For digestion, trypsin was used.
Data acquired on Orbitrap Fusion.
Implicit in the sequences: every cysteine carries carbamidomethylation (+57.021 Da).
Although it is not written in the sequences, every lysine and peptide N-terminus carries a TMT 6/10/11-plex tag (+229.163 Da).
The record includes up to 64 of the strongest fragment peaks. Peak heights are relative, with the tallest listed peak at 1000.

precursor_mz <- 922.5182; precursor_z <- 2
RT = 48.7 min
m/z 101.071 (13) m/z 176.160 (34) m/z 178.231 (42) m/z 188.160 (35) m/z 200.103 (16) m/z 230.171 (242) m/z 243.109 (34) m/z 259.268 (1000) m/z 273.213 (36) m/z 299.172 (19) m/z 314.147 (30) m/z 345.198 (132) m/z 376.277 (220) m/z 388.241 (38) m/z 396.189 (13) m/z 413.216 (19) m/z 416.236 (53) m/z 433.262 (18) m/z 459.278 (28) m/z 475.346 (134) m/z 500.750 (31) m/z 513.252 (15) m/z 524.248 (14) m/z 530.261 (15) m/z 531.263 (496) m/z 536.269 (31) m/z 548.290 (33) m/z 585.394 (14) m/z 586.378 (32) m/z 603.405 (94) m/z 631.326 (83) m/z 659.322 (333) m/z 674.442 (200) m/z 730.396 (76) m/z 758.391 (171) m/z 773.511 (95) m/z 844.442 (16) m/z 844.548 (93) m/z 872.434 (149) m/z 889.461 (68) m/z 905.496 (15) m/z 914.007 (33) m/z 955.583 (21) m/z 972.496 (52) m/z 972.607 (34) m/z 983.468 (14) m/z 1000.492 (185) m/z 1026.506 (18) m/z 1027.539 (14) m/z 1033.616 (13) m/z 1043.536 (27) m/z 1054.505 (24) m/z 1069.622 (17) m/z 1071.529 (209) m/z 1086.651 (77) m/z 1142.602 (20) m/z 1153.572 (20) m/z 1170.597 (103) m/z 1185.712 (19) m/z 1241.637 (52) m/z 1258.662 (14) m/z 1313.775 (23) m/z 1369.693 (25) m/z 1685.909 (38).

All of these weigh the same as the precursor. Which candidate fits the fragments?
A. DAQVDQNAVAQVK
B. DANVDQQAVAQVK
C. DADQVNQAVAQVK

Result: C, DADQVNQAVAQVK. Matched b and y ion counts: 15 for A, 15 for B and 21 for C.

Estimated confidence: very strong
Fragment matches:
| m/z | ion |
|---|---|
| 101.07 | imm(Q) |
| 200.10 | internal QA |
| 230.17 | cleaved tag |
| 243.11 | internal NQ |
| 299.17 | internal QAV |
| 314.15 | internal NQA |
| 345.20 | b1 |
| 376.28 | y1 |
| 388.24 | a2 |
| 413.22 | internal VNQA |
| 416.24 | b2 |
| 475.35 | y2 |
| 513.25 | b3-H2O |
| 531.26 | b3 |
| 585.39 | y3-H2O |
| 586.38 | y3-NH3 |
| 603.41 | y3 |
| 631.33 | a4 |
| 659.32 | b4 |
| 674.44 | y4 |
| 730.40 | a5 |
| 758.39 | b5 |
| 773.51 | y5 |
| 844.44 | a6 |
| 844.55 | y6 |
| 872.43 | b6 |
| 914.01 | precursor-NH3(2+) |
| 955.58 | y7-NH3 |
| 972.50 | a7 |
| 972.61 | y7 |
| 983.47 | b7-NH3 |
| 1000.49 | b7 |
| 1043.54 | a8 |
| 1054.51 | b8-NH3 |
| 1069.62 | y8-NH3 |
| 1071.53 | b8 |
| 1086.65 | y8 |
| 1142.60 | a9 |
| 1153.57 | b9-NH3 |
| 1170.60 | b9 |
| 1185.71 | y9 |
| 1241.64 | b10 |
| 1313.78 | y10 |
| 1369.69 | b11 |